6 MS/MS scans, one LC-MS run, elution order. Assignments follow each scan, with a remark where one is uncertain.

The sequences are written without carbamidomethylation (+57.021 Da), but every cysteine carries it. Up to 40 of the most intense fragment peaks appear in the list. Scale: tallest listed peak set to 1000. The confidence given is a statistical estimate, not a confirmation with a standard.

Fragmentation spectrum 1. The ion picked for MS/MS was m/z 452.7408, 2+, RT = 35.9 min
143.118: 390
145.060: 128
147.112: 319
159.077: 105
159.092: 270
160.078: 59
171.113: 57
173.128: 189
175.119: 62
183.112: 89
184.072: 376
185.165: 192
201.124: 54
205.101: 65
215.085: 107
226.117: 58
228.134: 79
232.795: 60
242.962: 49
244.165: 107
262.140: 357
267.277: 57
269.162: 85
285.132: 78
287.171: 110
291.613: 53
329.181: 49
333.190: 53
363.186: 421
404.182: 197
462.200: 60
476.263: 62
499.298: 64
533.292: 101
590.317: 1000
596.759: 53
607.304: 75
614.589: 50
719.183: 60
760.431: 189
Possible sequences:
1. GSGLGGLTDK (99%)
Precursor mass error: +1.0 ppm; Protein match: Purine nucleoside phosphorylase (PNP, P00491); Species: Homo sapiens; Stretches of unproven order: G1-S2, G3-L4
Annotation: 143.118 (int GL-CO); 145.060 (b2); 147.112 (y1); 171.113 (int GL); 184.072 (b3-H2O); 228.134 (int GLG); 262.140 (y2); 329.181 (int GGLT); 363.186 (y3); 476.263 (y4); 533.292 (y5); 590.317 (y6)

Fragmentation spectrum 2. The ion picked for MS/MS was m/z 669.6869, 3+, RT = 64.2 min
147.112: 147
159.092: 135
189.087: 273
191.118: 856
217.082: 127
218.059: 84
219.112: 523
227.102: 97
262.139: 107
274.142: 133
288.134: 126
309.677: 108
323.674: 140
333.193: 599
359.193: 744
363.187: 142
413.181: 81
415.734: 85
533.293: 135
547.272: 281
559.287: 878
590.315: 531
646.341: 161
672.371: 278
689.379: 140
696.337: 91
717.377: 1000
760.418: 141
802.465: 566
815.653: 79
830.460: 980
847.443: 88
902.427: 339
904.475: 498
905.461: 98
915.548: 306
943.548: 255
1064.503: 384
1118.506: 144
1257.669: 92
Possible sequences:
1. [Formyl]-HRPQVAIICGSGLGGLTDK (75%)
Annotation: 147.112 (y1); 189.087 (int TD-CO); 217.082 (int TD); 218.059 (int CG); 262.139 (y2); 274.142 (b4++); 323.674 (b5++); 359.193 (b6++); 363.187 (y3); 415.734 (b7++); 533.293 (y5); 547.272 (b4); 590.315 (y6); 646.341 (b5); 689.379 (a6); 717.377 (b6); 760.418 (y8); 802.465 (a7); 830.460 (b7); 847.443 (y9); 904.475 (y10); 915.548 (a8); 943.548 (b8); 1064.503 (y11)

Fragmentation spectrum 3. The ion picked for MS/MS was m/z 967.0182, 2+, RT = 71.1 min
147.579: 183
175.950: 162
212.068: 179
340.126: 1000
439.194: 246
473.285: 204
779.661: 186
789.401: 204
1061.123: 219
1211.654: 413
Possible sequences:
1. N[Ammonia-loss]NQVLGIGSGSTIVHAVQR (20%)
2. NN[Ammonia-loss]QVLGIGSGSTIVHAVQR (20%)
Annotation, assuming the first: 212.068 (b2); 340.126 (b3); 439.194 (b4); 473.285 (y4); 1211.654 (y12)

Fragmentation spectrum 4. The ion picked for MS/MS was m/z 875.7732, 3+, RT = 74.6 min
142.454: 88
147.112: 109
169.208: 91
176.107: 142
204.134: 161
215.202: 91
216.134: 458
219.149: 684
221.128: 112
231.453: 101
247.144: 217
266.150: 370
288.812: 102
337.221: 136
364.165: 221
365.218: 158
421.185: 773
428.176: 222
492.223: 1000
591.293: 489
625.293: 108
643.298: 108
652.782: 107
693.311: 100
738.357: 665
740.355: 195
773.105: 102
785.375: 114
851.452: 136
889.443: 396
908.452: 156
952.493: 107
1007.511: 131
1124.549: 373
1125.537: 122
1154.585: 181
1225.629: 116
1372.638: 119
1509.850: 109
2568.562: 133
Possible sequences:
1. FVSKPGGSEPPAVFTGDTLFVAGCGK (99%)
Precursor mass error: +1.3 ppm; Protein match: Hydroxyacylglutathione hydrolase, mitochondrial (HAGH, Q16775); Species: Homo sapiens; Stretches of unproven order: F1-V2, S3-E9, P10-A12, F14-T15, G16-D17
Annotation: 147.112 (y1); 204.134 (y2); 216.134 (int SK); 219.149 (a2); 247.144 (b2); 266.150 (int PPA); 364.165 (y3); 365.218 (int PPAV); 421.185 (y4); 428.176 (int PGGSE); 492.223 (y5); 591.293 (y6); 738.357 (y7); 851.452 (y8); 889.443 (b9); 952.493 (y9); 1124.549 (y11); 1154.585 (b12); 1372.638 (y13)

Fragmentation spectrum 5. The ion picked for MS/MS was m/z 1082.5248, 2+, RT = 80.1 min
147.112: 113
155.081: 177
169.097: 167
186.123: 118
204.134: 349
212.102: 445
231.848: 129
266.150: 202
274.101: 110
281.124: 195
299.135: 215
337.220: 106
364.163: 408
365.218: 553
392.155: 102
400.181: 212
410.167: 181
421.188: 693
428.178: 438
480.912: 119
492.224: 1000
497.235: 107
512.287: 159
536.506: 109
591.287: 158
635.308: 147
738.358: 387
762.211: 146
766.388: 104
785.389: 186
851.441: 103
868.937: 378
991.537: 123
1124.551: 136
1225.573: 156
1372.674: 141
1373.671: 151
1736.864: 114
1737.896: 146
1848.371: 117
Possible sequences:
1. PGGSEPPAVFTGDTLFVAGCGK (99%)
Precursor mass error: +2.0 ppm; Protein match: Hydroxyacylglutathione hydrolase, mitochondrial (HAGH, Q16775); Species: Homo sapiens; Stretches of unproven order: P1-G2, P6-V9, G12-T14
Annotation: 147.112 (y1); 155.081 (b2); 169.097 (int PA); 186.123 (y2-H2O); 204.134 (y2); 212.102 (b3); 266.150 (int PPA); 274.101 (int GSE); 281.124 (b4-H2O); 299.135 (b4); 364.163 (y3); 365.218 (int PPAV); 400.181 (a5); 410.167 (b5-H2O); 421.188 (y4); 428.178 (b5); 492.224 (y5); 512.287 (int PPAVF); 591.287 (y6); 738.358 (y7); 851.441 (y8); 868.937 (y17++); 1124.551 (y11); 1225.573 (y12); 1372.674 (y13); 1373.671 (y13 13C); 1736.864 (y17)

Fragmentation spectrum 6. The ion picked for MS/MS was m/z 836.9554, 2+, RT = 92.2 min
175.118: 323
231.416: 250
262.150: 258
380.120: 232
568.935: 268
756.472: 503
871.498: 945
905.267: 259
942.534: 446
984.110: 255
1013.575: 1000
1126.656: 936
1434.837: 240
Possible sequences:
1. NTMSLLAAN[Deamidated]NLLAGLR (85%)
Precursor mass error: -0.9 ppm; Protein match: Glyoxylate reductase/hydroxypyruvate reductase (GRHPR, Q9UBQ7); Species: Homo sapiens; Stretches of unproven order: N1-L5, N10-L15
Annotation: 175.118 (y1); 756.472 (y7); 871.498 (y8); 942.534 (y9); 1013.575 (y10); 1126.656 (y11)

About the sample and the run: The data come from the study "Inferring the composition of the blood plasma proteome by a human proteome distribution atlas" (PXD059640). Taxonomy: Homo sapiens. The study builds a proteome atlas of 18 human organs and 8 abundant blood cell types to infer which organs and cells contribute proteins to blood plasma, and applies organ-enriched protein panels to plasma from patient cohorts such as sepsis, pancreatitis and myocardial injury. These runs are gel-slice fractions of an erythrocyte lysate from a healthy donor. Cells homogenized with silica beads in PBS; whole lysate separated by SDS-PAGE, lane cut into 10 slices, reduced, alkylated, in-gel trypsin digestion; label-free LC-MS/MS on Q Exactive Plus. Peptides were generated by digestion with trypsin. MS/MS fragmentation: HCD.